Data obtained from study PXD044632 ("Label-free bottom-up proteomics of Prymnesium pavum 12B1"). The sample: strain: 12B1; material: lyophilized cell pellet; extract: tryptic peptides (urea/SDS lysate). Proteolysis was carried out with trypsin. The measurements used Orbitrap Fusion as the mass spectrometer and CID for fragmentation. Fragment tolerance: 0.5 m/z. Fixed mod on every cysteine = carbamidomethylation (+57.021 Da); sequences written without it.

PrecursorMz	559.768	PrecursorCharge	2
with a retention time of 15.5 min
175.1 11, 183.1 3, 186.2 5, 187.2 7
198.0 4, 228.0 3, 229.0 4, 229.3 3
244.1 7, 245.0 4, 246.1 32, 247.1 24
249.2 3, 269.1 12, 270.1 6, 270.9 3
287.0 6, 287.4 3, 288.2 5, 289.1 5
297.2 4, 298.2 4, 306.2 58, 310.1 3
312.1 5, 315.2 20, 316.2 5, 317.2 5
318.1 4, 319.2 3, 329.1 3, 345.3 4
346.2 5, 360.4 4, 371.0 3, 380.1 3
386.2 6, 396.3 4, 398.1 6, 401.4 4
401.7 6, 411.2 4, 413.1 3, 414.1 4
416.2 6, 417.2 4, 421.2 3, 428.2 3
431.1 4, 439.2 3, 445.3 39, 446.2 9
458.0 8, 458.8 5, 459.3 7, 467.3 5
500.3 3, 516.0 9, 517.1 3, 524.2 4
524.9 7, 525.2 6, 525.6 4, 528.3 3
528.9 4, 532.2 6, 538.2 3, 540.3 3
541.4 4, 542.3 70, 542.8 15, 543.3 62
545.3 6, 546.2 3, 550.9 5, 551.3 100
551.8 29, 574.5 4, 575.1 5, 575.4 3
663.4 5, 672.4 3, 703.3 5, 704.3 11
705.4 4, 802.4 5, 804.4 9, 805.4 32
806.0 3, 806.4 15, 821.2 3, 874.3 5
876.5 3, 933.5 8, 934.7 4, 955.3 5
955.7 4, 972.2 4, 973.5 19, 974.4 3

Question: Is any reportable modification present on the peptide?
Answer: Nope.

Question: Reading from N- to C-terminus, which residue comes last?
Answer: K (lysine).

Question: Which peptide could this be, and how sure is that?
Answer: ADGATEEQAVK
Probability: 0.99
Lower-ranked matches: -

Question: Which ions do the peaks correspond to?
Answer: b_2 = 187.2; b_3 = 244.1; y_2 = 246.1; b_4-H2O = 297.2; b_4 = 315.2; y_3 = 317.2; b_5 = 416.2; y_4-NH3 = 428.2; y_4 = 445.3; y_4 iso1 = 446.2; b_6 = 545.3; y_6 = 703.3; y_7 = 804.4

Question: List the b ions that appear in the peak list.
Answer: b2, b3, b4, b5 and b6.